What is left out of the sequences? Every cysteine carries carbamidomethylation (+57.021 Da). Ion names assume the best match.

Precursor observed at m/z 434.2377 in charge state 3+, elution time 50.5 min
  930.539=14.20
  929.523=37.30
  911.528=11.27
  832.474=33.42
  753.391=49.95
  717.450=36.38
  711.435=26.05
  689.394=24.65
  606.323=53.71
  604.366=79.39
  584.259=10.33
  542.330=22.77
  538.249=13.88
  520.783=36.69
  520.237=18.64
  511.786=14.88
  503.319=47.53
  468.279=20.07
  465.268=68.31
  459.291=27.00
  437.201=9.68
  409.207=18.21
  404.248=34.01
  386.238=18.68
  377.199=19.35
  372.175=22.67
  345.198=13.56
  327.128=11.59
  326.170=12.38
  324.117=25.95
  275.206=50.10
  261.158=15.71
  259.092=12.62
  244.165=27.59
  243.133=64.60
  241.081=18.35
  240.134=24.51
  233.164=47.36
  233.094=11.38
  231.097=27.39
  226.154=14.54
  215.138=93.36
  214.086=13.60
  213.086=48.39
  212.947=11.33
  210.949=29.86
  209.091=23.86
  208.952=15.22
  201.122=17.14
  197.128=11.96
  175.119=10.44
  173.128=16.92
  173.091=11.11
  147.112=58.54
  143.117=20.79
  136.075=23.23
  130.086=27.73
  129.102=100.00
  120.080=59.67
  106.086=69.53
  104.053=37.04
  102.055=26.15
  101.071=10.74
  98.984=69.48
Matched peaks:
102.055 immonium E
129.102 y1-H2O
130.086 y1-NH3
147.112 y1
215.138 a2
243.133 b2
275.206 y2
326.170 internal PDL
372.175 b3
386.238 y3-H2O
404.248 y3
465.268 y8(2+)
503.319 y4
520.783 y9-H2O(2+)
584.259 b5
604.366 y5
717.450 y6
832.474 y7
911.528 y8-H2O
929.523 y8
Leading candidate: LEEPDLTVEKK
Probability correct: 99%
Modifications: none
Theoretical neutral mass: 1299.6922 Da
Mass error: -0.7 ppm
Bond coverage: 9 of 10
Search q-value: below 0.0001
Organism: Bacillus atrophaeus

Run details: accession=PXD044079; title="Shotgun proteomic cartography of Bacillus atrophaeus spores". Sample from Bacillus atrophaeus ATCC 9372. Digestion was done with trypsin. Source instrument: Q Exactive HF.